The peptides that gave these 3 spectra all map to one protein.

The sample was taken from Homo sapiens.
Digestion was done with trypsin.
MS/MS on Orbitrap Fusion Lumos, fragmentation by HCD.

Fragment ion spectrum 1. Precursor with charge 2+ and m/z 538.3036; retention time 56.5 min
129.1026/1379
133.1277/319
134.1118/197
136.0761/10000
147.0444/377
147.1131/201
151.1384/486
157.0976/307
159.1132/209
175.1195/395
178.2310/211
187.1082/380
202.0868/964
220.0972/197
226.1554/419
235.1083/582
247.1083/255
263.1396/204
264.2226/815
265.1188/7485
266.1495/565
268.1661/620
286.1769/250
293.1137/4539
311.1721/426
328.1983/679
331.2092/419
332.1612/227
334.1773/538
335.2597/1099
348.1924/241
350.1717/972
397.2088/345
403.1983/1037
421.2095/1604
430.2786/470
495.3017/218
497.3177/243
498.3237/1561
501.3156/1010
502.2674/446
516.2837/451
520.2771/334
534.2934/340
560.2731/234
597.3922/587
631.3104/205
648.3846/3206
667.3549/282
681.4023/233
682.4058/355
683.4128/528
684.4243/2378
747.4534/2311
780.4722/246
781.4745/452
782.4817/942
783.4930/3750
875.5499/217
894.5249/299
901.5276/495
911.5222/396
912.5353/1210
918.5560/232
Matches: {"YEVSVYALK[+4.0251]": "high, 99%"}
Explained peaks: 151.1384 (y(1)), 264.2226 (y(2)), 335.2597 (y(3)), 498.3237 (y(4)), 597.3922 (y(5)), 684.4243 (y(6)), 783.4930 (y(7)), 912.5353 (y(8)), 293.1137 (b(2)), 133.1277 (y(1)-H2O), 134.1118 (y(1)-NH3), 894.5249 (y(8)-H2O), 560.2731 (b(5)-H2O), 265.1188 (a(2)), 159.1132 (VS-CO internal), 187.1082 (VS internal), 235.1083 (YA internal), 263.1396 (VY internal), 268.1661 (VSV-H2O internal), 286.1769 (VSV internal), 332.1612 (SVY-H2O internal), 334.1773 (VYA internal), 348.1924 (YAL internal), 350.1717 (SVY internal), 421.2095 (SVYA internal), 136.0761 (immonium Y)

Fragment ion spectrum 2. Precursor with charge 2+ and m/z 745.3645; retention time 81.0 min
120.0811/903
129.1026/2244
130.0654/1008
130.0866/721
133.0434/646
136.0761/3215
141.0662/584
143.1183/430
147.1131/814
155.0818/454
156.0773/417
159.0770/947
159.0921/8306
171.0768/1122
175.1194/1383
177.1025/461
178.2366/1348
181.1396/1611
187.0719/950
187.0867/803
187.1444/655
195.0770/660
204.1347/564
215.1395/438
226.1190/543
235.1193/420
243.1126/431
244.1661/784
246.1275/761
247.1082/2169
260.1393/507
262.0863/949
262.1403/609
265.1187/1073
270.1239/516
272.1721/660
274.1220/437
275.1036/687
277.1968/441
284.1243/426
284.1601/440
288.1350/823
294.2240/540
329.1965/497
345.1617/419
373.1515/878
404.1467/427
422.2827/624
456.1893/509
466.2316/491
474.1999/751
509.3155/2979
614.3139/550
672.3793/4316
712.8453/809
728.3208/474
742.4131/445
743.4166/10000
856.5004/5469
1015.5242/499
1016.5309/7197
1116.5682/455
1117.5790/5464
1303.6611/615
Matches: {"GEWTC[+57.0215]IAYSQLR[+6.0201]": "high, 99%"}
Explained peaks: 181.1396 (y(1)), 294.2240 (y(2)), 422.2827 (y(3)), 509.3155 (y(4)), 672.3793 (y(5)), 743.4166 (y(6)), 856.5004 (y(7)), 1016.5309 (y(8)), 1117.5790 (y(9)), 1303.6611 (y(10)), 187.0719 (b(2)), 373.1515 (b(3)), 474.1999 (b(4)), 277.1968 (y(2)-NH3), 456.1893 (b(4)-H2O), 159.0770 (a(2)), 246.1275 (C[+57.0215]I-CO internal), 260.1393 (WT-CO internal), 262.0863 (TC[+57.0215] internal), 270.1239 (WT-H2O internal), 274.1220 (C[+57.0215]I internal), 288.1350 (WT internal), 345.1617 (C[+57.0215]IA internal), 133.0434 (immonium C(cam)), 136.0761 (immonium Y), 159.0921 (immonium W)

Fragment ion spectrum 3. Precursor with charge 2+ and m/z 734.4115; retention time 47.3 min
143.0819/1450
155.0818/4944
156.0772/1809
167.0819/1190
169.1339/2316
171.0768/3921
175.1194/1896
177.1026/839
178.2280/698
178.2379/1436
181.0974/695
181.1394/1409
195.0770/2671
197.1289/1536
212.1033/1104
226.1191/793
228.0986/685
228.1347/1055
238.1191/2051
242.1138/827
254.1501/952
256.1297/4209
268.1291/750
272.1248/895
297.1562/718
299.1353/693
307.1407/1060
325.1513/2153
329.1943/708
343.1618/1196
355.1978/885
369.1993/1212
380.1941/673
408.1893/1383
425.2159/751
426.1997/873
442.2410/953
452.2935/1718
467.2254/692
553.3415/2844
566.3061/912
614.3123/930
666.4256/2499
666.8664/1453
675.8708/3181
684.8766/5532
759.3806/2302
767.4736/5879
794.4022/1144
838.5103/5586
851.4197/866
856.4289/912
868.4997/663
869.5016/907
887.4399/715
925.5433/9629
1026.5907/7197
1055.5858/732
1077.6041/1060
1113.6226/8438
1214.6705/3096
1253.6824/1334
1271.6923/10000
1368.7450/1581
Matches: {"VPGTSTSATLTGLTR[+6.0201]": "high, 99%"}
Explained peaks: 181.1394 (y(1)), 452.2935 (y(4)), 553.3415 (y(5)), 666.4256 (y(6)), 767.4736 (y(7)), 838.5103 (y(8)), 925.5433 (y(9)), 1026.5907 (y(10)), 1113.6226 (y(11)), 1214.6705 (y(12)), 1271.6923 (y(13)), 1368.7450 (y(14)), 684.8766 (y(14)++), 197.1289 (b(2)), 254.1501 (b(3)), 355.1978 (b(4)), 1253.6824 (y(13)-H2O), 675.8708 (y(14)-H2O++), 169.1339 (a(2)), 155.0818 (PG internal), 238.1191 (PGT-H2O internal), 256.1297 (PGT internal), 343.1618 (PGTS internal)

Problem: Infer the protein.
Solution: Fibronectin (FN1, P02751).